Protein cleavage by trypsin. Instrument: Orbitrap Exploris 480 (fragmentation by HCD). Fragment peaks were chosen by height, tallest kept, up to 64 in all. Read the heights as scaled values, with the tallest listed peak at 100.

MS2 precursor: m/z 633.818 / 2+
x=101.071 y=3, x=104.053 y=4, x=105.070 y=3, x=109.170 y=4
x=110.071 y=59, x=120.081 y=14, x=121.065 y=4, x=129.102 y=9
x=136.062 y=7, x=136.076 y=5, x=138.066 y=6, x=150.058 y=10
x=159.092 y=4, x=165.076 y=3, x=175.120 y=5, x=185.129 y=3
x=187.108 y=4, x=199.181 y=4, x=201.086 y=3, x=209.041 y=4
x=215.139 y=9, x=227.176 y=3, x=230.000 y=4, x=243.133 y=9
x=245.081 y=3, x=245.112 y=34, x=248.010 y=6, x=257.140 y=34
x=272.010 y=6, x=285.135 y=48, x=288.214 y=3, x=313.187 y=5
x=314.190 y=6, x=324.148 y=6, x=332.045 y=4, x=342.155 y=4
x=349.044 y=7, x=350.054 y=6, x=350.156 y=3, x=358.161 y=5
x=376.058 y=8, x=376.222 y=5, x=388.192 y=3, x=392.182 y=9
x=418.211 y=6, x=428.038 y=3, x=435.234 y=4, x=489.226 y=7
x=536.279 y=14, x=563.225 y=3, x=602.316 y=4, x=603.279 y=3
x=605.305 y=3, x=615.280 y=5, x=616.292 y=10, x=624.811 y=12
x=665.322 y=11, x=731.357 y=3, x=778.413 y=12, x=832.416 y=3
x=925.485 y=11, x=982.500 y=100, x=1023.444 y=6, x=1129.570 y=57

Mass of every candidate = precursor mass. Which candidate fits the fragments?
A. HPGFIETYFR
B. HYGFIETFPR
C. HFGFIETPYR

Candidate C: HFGFIETPYR.

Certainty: 0.99
Peaks accounted for: 110.071 (imm H); 120.081 (imm F); 136.076 (imm Y); 175.120 (y1); 215.139 (int IE-CO); 243.133 (int IE); 257.140 (a2); 285.135 (b2); 324.148 (b3-H2O); 342.155 (b3); 418.211 (y3-NH3); 435.234 (y3); 489.226 (b4); 536.279 (y4); 602.316 (b5); 624.811 (prec-H2O²⁺); 665.322 (y5); 731.357 (b6); 778.413 (y6); 925.485 (y7); 982.500 (y8); 1129.570 (y9)